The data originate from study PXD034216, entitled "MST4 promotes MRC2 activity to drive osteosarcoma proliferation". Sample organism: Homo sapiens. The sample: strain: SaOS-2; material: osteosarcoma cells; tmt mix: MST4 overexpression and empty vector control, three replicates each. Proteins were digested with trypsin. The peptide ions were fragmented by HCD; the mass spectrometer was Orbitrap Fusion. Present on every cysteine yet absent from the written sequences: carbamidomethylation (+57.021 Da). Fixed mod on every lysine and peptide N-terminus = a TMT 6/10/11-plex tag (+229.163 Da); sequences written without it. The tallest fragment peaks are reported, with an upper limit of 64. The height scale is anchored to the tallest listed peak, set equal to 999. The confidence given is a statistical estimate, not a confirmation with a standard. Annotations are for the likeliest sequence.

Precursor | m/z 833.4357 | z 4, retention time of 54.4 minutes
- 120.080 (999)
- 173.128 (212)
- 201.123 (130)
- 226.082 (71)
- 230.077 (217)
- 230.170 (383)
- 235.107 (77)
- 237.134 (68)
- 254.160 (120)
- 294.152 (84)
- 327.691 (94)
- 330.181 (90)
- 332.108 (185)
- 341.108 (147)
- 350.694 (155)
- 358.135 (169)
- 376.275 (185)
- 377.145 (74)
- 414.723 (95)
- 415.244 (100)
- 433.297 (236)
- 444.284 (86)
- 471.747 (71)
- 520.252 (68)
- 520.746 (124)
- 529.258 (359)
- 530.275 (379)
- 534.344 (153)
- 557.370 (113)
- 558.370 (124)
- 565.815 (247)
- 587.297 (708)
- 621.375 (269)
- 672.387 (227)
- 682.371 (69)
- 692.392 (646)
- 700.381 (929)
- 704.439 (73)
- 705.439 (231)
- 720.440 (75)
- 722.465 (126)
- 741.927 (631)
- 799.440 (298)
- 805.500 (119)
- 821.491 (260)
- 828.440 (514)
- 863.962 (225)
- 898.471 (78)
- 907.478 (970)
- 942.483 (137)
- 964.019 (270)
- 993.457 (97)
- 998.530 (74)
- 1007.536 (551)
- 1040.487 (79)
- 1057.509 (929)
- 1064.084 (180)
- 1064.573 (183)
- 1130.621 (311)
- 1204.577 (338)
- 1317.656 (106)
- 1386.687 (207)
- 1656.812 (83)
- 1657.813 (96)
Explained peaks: {"immonium F": 120.080, "y15++": 907.478, "b8": 1057.509, "b5": 700.381, "b4": 587.297, "y11++": 692.392, "y12++": 741.927, "y17++": 1007.536, "b6": 828.440, "intact tag": 230.170, "b3": 530.275, "b9": 1204.577, "y9": 1130.621, "y13++": 799.440, "y16++": 964.019, "y4": 621.375, "y6": 821.491, "y9++": 565.815, "y2": 433.297, "a5": 672.387, "y14++": 863.962, "ND internal": 230.077, "LS-CO internal": 173.128, "b11-H2O": 1386.687, "y1": 376.275, "SED internal": 332.108, "y18++": 1064.084, "QND internal": 358.135, "y3": 534.344, "b7": 942.483, "LS internal": 201.123, "PR internal": 254.160, "b10": 1317.656, "b8-NH3": 1040.487, "y15-H2O++": 898.471, "y5": 720.440, "NDF internal": 377.145, "y17-H2O++": 998.530, "b5-H2O": 682.371}
Sequences that fit:
* GQDGLQNDFLSISEDVPRPPDTVSTGK (99%)
Elemental formula: C138[13C]8H234N36[15N]2O50
Calculated mass: 3329.7145 Da
Explained intensity: 81%
Cleavages seen: 21 of 26
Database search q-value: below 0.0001
Source protein: Pseudouridylate synthase 7 homolog (PUS7, Q96PZ0)
Protein's organism: Homo sapiens
Measured neutral mass: 3329.714 Da
Order taken from the database: G1-D3, P17-R18, P19-D21